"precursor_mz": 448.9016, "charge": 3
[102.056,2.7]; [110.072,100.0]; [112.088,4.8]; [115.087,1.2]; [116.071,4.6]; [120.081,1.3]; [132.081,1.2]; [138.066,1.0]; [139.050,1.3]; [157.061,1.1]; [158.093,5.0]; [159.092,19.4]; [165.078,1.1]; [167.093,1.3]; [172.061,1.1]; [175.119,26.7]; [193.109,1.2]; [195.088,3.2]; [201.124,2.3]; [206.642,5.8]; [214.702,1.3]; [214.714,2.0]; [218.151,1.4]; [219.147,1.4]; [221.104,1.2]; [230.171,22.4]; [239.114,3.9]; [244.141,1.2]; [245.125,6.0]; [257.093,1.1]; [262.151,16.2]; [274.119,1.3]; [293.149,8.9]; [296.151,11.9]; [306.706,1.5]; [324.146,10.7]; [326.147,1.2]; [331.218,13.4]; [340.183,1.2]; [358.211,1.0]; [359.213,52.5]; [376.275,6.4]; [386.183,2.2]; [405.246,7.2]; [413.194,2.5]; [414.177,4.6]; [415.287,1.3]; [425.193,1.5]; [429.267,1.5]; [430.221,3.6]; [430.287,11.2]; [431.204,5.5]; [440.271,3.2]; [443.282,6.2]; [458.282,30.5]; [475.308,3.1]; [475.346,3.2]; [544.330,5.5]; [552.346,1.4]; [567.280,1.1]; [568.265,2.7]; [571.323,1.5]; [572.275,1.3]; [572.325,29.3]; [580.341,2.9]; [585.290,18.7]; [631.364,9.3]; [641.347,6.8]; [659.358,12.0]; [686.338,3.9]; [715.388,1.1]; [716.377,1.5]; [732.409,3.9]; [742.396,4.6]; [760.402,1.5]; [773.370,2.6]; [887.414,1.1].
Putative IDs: {"[TMT6plex]-EVNSTHWSR": "confident, 99%"}
Modified residues: a TMT 6/10/11-plex tag on the N-terminus; Molecular formula: C55[13C]4H90N17[15N]O18; Monoisotopic mass: 1343.6785 Da; Matched intensity: 84%; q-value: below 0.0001; Protein's organism: Mus musculus; Observed mass: 1343.683 Da; Stretches of unproven order: H6-W7
Fragment assignments:
* 175.119 = y1
* 262.151 = y2
* 585.290 = y4
* 293.149 = y4^2+
* 686.338 = y5
* 773.370 = y6
* 887.414 = y7
* 359.213 = b1
* 458.282 = b2
* 572.325 = b3
* 659.358 = b4
* 760.402 = b5
* 158.093 = y1-NH3
* 244.141 = y2-H2O
* 245.125 = y2-NH3
* 430.221 = y3-H2O
* 431.204 = y3-NH3
* 567.280 = y4-H2O
* 568.265 = y4-NH3
* 440.271 = b2-H2O
* 641.347 = b4-H2O
* 742.396 = b5-H2O
* 331.218 = a1
* 430.287 = a2
* 544.330 = a3
* 631.364 = a4
* 732.409 = a5
* 221.104 = internal-TH-H2O
* 239.114 = internal-TH
* 274.119 = internal-WS
* 296.151 = internal-HW-CO
* 324.146 = internal-HW
* 326.147 = internal-STH
* 425.193 = internal-THW
* 102.056 = immonium E
* 110.072 = immonium H
* 112.088 = immonium R-NH3
* 159.092 = immonium W
* 230.171 = cleaved tag

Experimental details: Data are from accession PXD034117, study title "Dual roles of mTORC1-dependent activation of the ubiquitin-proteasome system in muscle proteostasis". The sample derives from Mus musculus. Sample details: material: skeletal muscle. The proteins were cleaved with trypsin. MS used: Q Exactive HF.